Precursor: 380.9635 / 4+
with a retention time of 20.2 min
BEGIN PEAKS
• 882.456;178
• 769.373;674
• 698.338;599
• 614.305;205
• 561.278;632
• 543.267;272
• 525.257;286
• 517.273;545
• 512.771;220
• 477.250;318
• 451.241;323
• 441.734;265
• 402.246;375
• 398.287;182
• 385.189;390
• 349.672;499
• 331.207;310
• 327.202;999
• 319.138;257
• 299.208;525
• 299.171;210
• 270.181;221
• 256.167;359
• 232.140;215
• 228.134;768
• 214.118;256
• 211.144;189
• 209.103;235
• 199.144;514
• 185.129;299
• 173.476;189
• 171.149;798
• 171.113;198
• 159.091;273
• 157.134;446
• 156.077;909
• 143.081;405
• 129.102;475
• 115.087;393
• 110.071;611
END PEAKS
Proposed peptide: VVAGVAAALAHK(gg)YH (0.99)
Modifications: a diglycine remnant of ubiquitin on K12
Molecular formula: C69H109N21O18
Calculated monoisotopic mass: 1519.8259 Da
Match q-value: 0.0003
Residues the ladder does not order: V5-A6
Explained peaks: 327.202: b4+ | 156.077: y1+ | 171.149: a2+ | 228.134: internal VAG | 769.373: y5+ | 561.278: y3+ | 110.071: imm(H) | 698.338: y4+ | 299.208: a4+ | 199.144: b2+ | 349.672: y4++ | 157.134: internal AL-CO | 143.081: internal AA | 115.087: internal AA-CO | 385.189: y5++ | 256.167: internal AAL | 451.241: internal AHK(gg) | 477.250: y7++ | 185.129: internal AL | 543.267: y3-H2O+ | 441.734: y6++ | 319.138: y2+ | 214.118: internal AAA | 209.103: internal AH | 270.181: b3+ | 512.771: y8++ | 299.171: internal AGVA | 614.305: internal AHK(gg)Y | 171.113: internal VA | 882.456: y6+

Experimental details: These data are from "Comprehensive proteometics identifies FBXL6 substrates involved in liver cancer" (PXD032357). Sample source (organism): Mus musculus. enzyme=trypsin. The measurements used Orbitrap Fusion as the mass spectrometer and HCD for fragmentation.